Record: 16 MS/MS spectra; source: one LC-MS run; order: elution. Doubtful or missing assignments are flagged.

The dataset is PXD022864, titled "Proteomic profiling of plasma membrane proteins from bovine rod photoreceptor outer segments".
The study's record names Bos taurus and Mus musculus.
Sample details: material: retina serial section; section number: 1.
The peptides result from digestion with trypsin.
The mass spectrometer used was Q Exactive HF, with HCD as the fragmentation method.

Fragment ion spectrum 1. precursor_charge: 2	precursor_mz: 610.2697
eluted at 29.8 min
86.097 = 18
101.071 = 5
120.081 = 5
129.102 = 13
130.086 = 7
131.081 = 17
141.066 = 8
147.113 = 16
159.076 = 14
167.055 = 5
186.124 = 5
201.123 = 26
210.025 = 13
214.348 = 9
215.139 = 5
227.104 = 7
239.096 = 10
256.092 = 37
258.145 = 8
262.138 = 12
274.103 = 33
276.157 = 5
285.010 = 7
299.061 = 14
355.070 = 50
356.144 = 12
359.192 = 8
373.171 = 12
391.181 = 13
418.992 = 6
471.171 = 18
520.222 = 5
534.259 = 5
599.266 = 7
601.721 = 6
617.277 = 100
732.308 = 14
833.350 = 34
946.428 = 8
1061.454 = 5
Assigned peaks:
147.113	y1 +K
262.138	y2 +D
391.181	y3 +E
520.222	y4 +E
617.277	y5 +P
732.308	y6 +D
833.350	y7 +T
946.428	y8 +I
1061.454	y9 +D
159.076	b2 +AS
274.103	b3 +D
129.102	y1-H2O
130.086	y1-NH3
373.171	y3-H2O
599.266	y5-H2O
141.066	b2-H2O
256.092	b3-H2O
131.081	a2
215.139	int. IT
227.104	int. PE
356.144	int. PEE
471.171	int. DPEE
86.097	immonium L/I
Sequences that fit:
1. ASDITDPEEDK [0.99]
Mass error: -0.3 ppm | Measured neutral mass: 1218.525 Da | Termini: one end was not made by the enzyme

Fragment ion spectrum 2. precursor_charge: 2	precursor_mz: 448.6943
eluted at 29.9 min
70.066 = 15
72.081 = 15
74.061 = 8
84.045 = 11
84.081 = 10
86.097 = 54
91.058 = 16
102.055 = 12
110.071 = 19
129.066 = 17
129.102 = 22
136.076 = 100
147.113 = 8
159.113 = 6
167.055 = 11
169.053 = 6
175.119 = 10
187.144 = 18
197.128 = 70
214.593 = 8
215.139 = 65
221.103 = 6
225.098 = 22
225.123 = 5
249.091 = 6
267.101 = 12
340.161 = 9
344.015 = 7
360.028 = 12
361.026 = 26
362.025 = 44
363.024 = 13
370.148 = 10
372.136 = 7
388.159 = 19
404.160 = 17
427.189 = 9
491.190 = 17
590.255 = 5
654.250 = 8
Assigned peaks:
267.101	y2 +M[Oxidation]T
404.160	y3 +H
491.190	y4 +S
654.250	y5 +Y
249.091	y2-H2O
340.161	y3-CH4SO
590.255	y5-CH4SO
225.123	b2-H2O
102.055	a1
215.139	a2
225.098	int. SH
370.148	int. YSH-H2O
372.136	int. SHM[Oxidation]
388.159	int. YSH
74.061	immonium T
84.045	immonium E-H2O
86.097	immonium L/I
110.071	immonium H
136.076	immonium Y
Sequences that fit:
1. EIYSHM[Oxidation]T [0.85]
Mass error: -0.6 ppm | Measured neutral mass: 895.374 Da | Termini: one end was not made by the enzyme

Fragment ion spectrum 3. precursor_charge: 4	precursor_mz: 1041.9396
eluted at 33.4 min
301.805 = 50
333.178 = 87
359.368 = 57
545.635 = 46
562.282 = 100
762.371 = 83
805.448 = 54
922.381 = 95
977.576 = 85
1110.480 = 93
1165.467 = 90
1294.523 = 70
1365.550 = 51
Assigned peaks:
333.178	y3 +GEK
562.282	y5 +TQ
762.371	y7 +EA
922.381	y8 +C[Carbamidomethyl]
1165.467	y10 +DQ
1294.523	y11 +E
1365.550	y12 +A
1110.480	b10
Sequences that fit:
1. DKHEGQGETQPDDTEVKDGEGETEANAEDQC[Carbamidomethyl]EATQGEK picked at isotope +3 [0.60]
Measured neutral mass: 4163.729 Da (M+3 peak)

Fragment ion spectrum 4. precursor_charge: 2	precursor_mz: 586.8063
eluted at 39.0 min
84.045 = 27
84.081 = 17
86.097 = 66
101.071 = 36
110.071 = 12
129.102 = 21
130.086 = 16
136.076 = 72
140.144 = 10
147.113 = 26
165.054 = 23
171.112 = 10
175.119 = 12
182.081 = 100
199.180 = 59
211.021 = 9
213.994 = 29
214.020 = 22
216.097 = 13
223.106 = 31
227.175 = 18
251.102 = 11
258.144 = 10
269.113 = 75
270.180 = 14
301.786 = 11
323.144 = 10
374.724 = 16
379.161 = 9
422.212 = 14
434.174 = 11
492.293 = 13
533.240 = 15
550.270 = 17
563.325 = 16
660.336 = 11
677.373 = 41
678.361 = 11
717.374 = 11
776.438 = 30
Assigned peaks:
182.081	y1 +Y
269.113	y2 +S
227.175	b2 +LI
492.293	b4 +QH
563.325	b5 +A
677.373	b6 +N
776.438	b7 +V
251.102	y2-H2O
379.161	y3-H2O
199.180	a2
216.097	int. QS
323.144	int. HAN
422.212	int. HANV
84.045	immonium Q-NH3
86.097	immonium L/I
101.071	immonium Q
110.071	immonium H
136.076	immonium Y
Sequences that fit:
1. LIQHANVQSY [0.99]
Mass error: -0.4 ppm | Measured neutral mass: 1171.598 Da | Termini: one end was not made by the enzyme

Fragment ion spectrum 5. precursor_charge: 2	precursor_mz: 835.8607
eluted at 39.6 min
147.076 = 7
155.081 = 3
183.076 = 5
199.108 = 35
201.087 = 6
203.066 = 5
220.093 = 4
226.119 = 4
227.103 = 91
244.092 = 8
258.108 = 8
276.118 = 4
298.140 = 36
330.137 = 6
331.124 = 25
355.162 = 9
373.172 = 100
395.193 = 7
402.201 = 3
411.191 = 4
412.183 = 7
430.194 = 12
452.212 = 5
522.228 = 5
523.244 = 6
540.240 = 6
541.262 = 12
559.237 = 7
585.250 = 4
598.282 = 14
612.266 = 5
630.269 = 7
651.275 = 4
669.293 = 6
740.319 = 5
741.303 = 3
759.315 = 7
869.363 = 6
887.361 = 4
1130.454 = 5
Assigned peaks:
147.076	y2 +AG
276.118	y3 +E
373.172	y4 +P
541.262	y6 +PA
598.282	y7 +G
203.066	b2 +SN[Deamidated]
331.124	b3 +Q
430.194	b4 +V
559.237	b5 +E
630.269	b6 +A
759.315	b7 +E
1130.454	b12
258.108	y3-H2O
355.162	y4-H2O
523.244	y6-H2O
412.183	b4-H2O
612.266	b6-H2O
741.303	b7-H2O
869.363	b9-H2O
402.201	a4
155.081	int. GP
183.076	int. EA-H2O
199.108	int. PE-CO
201.087	int. EA
226.119	int. AGP
227.103	int. PE
244.092	int. N[Deamidated]Q
298.140	int. APE
395.193	int. PAPE
Sequences that fit:
1. SN[Deamidated]QVEAEGADAGPAPEAG [0.90]
2. SNQ[Deamidated]VEAEGADAGPAPEAG [0.05]
Mass error: +0.1 ppm | Measured neutral mass: 1669.707 Da

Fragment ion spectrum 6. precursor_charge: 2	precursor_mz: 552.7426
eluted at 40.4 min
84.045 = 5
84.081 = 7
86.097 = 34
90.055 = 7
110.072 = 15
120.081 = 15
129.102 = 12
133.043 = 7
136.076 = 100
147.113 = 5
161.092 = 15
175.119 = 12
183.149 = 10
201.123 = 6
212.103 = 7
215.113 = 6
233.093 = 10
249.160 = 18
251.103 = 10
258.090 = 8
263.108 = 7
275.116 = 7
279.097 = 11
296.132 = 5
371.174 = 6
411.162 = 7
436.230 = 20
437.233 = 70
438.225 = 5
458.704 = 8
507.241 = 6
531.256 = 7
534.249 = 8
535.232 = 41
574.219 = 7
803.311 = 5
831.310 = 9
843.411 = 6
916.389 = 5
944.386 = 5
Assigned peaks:
90.055	y1 +A
161.092	y2 +A
531.256	y5 +PC[Carbamidomethyl]L
279.097	b2 +YD
574.219	b5 +GTH
831.310	b7 +PC[Carbamidomethyl]
944.386	b8 +L
251.103	a2
803.311	a7
296.132	int. GTH
371.174	int. PC[Carbamidomethyl]L
411.162	int. DGTH
86.097	immonium L/I
110.072	immonium H
133.043	immonium C(cam)
136.076	immonium Y
Sequences that fit:
1. YDGTHPC[Carbamidomethyl]LAA [0.70]
Measured neutral mass: 1103.471 Da

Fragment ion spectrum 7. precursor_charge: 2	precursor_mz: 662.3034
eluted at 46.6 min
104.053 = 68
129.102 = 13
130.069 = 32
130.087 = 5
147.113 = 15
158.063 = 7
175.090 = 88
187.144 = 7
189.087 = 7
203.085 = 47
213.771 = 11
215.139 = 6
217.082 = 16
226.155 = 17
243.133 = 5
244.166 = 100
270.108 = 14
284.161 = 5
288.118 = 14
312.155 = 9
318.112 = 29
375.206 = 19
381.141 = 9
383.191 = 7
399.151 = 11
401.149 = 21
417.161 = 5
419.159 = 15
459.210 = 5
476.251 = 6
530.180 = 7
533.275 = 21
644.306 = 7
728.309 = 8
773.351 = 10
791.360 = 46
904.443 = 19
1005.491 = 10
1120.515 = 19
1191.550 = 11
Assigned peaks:
147.113	y1 +K
904.443	y8
1005.491	y9 +T
1120.515	y10 +D
1191.550	y11 +A
203.085	b2 +MA
318.112	b3 +D
419.159	b4 +T
129.102	y1-H2O
130.087	y1-NH3
401.149	b4-H2O
175.090	a2
189.087	int. DT-CO
217.082	int. DT
270.108	int. ADT-H2O
288.118	int. ADT
417.161	int. ADTE
104.053	immonium M
Sequences that fit:
1. MADTETDQGLNK picked at isotope +1 [0.70]
Measured neutral mass: 1322.592 Da (M+1 peak)

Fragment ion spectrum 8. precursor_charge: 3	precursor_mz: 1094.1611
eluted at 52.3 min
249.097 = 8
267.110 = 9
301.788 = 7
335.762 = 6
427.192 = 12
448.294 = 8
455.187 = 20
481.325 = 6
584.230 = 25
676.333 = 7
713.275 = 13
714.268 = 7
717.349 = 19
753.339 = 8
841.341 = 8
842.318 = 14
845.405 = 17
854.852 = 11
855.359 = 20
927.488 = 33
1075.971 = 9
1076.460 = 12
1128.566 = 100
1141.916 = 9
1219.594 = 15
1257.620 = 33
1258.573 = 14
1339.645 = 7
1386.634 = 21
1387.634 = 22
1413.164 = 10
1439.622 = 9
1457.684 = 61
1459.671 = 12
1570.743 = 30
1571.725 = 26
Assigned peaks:
717.349	y7
845.405	y8 +Q
1128.566	y11 +PSV
1257.620	y12 +E
1386.634	y13 +E
1457.684	y14 +A
1570.743	y15 +L
455.187	b4
584.230	b5 +E
713.275	b6 +E
842.318	b7 +E
854.852	b15(2+)
1075.971	b19(2+)
427.192	a4
249.097	int. EH-H2O
267.110	int. EH
855.359	b15(2+) 13C
1387.634	y13 13C
Sequences that fit:
1. STEHEEESQAELSNHLAEEPSVQGGEELGR picked at isotope +2 [0.90]
Measured neutral mass: 3279.461 Da (M+2 peak)

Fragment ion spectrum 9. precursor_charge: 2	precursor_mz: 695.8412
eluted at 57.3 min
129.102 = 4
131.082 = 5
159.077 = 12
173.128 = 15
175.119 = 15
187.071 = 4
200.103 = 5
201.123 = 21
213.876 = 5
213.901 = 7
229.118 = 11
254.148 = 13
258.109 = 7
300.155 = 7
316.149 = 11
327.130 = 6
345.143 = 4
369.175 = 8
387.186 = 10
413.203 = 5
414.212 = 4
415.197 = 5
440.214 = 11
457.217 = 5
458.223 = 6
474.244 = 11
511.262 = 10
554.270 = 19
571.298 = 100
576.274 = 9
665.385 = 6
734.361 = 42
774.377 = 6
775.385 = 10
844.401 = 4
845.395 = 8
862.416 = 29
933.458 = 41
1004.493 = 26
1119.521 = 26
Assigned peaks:
175.119	y1 +R
474.244	y3 +PW[Oxidation]
571.298	y4 +P
734.361	y5 +Y
862.416	y6 +Q
933.458	y7 +A
1004.493	y8 +A
1119.521	y9 +D
159.077	b2 +AS
387.186	b4 +LD
458.223	b5 +A
457.217	y3-NH3
554.270	y4-NH3
845.395	y6-NH3
254.148	b3-H2O
369.175	b4-H2O
440.214	b5-H2O
131.082	a2
173.128	int. SL-CO
187.071	int. DA
200.103	int. AQ
201.123	int. SL
229.118	int. LD
258.109	int. DAA
300.155	int. LDA
316.149	int. SLD
Sequences that fit:
1. ASLDAAQYPPW[Oxidation]R [0.55]
2. ASLDAAQYPP[Oxidation]WR [0.15]
Measured neutral mass: 1389.668 Da

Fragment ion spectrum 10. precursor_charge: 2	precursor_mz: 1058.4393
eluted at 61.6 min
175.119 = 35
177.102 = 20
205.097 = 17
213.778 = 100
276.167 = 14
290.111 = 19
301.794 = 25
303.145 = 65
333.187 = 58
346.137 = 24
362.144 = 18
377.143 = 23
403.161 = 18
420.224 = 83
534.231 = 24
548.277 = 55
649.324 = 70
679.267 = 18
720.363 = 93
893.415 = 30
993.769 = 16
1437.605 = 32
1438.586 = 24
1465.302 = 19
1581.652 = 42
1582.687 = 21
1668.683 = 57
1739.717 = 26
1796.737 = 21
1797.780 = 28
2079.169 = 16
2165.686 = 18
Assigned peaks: none
Sequences that fit: unidentified
Measured neutral mass: 2114.864 Da

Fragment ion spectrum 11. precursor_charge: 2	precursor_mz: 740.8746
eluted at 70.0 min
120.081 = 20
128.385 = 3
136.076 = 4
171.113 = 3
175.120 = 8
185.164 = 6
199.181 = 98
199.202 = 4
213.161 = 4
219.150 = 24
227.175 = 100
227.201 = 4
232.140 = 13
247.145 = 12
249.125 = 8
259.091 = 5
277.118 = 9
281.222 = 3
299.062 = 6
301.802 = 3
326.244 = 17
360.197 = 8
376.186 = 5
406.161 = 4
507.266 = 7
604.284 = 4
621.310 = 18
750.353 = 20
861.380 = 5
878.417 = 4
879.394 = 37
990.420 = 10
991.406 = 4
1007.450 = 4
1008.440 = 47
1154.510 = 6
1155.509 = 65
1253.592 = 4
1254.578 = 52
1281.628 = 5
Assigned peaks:
175.120	y1 +R
232.140	y2 +G
360.197	y3 +Q
507.266	y4 +F
621.310	y5 +N
750.353	y6 +E
879.394	y7 +Q[Deamidated]
1008.440	y8 +E
1155.509	y9 +F
1254.578	y10 +V
227.175	b2 +LI
326.244	b3 +V
604.284	y5-NH3
861.380	y7-H2O
990.420	y8-H2O
991.406	y8-NH3
199.181	a2
185.164	int. IV-CO
213.161	int. IV
219.150	int. VF-CO
247.145	int. VF
249.125	int. FE-CO
259.091	int. EQ[Deamidated]
277.118	int. FE
376.186	int. VFE
406.161	int. FEQ[Deamidated]
120.081	immonium F
Sequences that fit:
1. LIVFEQ[Deamidated]ENFQGR [0.99]
Mass error: -0.8 ppm | Measured neutral mass: 1479.735 Da

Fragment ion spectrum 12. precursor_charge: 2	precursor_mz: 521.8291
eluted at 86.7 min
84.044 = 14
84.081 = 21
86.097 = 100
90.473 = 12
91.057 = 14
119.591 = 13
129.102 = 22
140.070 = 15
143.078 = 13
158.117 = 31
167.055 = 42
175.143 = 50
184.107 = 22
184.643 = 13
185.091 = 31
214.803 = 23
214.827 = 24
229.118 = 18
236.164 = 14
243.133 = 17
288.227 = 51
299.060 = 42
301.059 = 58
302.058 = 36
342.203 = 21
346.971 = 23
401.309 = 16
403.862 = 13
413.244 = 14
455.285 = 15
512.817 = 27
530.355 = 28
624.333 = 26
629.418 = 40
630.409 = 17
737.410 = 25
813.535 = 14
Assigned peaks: none
Sequences that fit: no peptide assigned
Measured neutral mass: 1041.644 Da

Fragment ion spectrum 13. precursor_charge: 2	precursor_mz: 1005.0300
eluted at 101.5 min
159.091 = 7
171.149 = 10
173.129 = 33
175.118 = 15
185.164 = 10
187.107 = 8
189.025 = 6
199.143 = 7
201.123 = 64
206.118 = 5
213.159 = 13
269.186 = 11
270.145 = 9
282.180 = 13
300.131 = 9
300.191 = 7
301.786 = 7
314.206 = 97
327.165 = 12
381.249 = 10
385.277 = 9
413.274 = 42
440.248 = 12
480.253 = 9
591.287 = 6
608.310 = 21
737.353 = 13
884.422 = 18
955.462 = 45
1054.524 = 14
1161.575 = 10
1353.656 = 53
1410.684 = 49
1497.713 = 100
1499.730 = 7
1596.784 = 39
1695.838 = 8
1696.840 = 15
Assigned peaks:
175.118	y1 +R
480.253	y4 +SAF
608.310	y5 +Q
737.353	y6 +E
884.422	y7 +F
955.462	y8 +A
1054.524	y9 +V
1353.656	y11 +PW[Oxidation]
1410.684	y12 +G
1497.713	y13 +S
1596.784	y14 +V
1695.838	y15 +V
201.123	b2 +SL
314.206	b3 +I
413.274	b4 +V
591.287	y5-NH3
173.129	a2
385.277	a4
171.149	int. VV-CO
185.164	int. IV-CO
187.107	int. VS
199.143	int. VV
213.159	int. IV
300.131	int. PW[Oxidation]
159.091	immonium W
1696.840	y15 13C
Sequences that fit:
1. SLIVVSGPW[Oxidation]VAFEQSAFR [0.55]
2. SLIVVSGP[Oxidation]WVAFEQSAFR [0.20]
Measured neutral mass: 2008.045 Da

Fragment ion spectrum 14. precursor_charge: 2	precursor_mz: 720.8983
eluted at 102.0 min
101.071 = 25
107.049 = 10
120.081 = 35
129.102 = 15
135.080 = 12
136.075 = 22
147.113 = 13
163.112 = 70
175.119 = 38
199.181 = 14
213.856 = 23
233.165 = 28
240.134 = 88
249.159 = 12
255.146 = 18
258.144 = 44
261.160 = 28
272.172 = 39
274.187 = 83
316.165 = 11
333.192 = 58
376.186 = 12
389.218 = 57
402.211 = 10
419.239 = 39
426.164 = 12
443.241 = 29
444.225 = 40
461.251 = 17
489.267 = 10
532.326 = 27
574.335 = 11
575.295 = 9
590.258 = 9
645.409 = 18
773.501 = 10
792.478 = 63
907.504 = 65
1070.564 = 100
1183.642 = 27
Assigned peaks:
175.119	y1 +R
272.172	y2 +P
419.239	y3 +F
532.326	y4 +L
645.409	y5 +L
792.478	y6 +F
907.504	y7 +D
1070.564	y8 +Y
1183.642	y9 +L
258.144	b3 +GSL
255.146	y2-NH3
402.211	y3-NH3
240.134	b3-H2O
233.165	int. FL-CO
261.160	int. FL
376.186	int. DFL
426.164	int. YDF
489.267	int. DFLL
120.081	immonium F
136.075	immonium Y
Sequences that fit:
1. GSLLYDFLLFPR [0.99]
Mass error: +0.5 ppm | Measured neutral mass: 1439.782 Da | Termini: one end was not made by the enzyme

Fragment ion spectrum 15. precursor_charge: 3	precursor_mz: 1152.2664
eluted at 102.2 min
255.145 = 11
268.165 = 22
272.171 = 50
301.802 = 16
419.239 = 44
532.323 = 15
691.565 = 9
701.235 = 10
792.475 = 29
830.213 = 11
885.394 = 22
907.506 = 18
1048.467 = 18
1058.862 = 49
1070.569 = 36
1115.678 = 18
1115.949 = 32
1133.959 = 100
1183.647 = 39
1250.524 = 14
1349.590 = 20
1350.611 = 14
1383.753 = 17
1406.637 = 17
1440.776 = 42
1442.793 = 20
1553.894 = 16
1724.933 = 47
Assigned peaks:
272.171	y2 +PR
419.239	y3 +F
532.323	y4 +L
792.475	y6 +FL
907.506	y7 +D
1070.569	y8 +Y
1183.647	y9 +L
1383.753	y11 +SL
1440.776	y12 +G
1553.894	y13 +L
255.145	y2-NH3
Sequences that fit:
1. NFTN[Deamidated]HWVYWVGPVIGAGLGSLLYDFLLFPR picked at isotope +2 [0.55]
2. N[Deamidated]FTNHWVYWVGPVIGAGLGSLLYDFLLFPR picked at isotope +2 [0.30]
Measured neutral mass: 3453.777 Da (M+2 peak)

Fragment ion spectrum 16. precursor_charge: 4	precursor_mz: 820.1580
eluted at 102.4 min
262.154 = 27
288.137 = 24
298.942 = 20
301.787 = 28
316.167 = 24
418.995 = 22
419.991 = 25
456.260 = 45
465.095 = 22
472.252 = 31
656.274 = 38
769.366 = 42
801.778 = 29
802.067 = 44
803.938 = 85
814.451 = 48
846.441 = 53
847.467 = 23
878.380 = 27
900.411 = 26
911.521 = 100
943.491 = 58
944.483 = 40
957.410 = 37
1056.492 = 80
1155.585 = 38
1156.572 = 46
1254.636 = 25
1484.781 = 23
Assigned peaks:
262.154	y2 +SR
814.451	y7
911.521	y8 +P
456.260	y8(2+)
943.491	y26(3+)
656.274	b6
769.366	b7 +I
900.411	b8 +M
957.410	b9 +G
1056.492	b10 +V
288.137	int. TW
Sequences that fit:
1. FGENHAIMGVAFTWVM[Oxidation]ALAC[Carbamidomethyl]AAPPLVGWSR picked at isotope +2 [0.70]
2. FGENHAIMGVAFTW[Oxidation]VMALAC[Carbamidomethyl]AAPPLVGWSR picked at isotope +2 [0.15]
Measured neutral mass: 3276.603 Da (M+2 peak)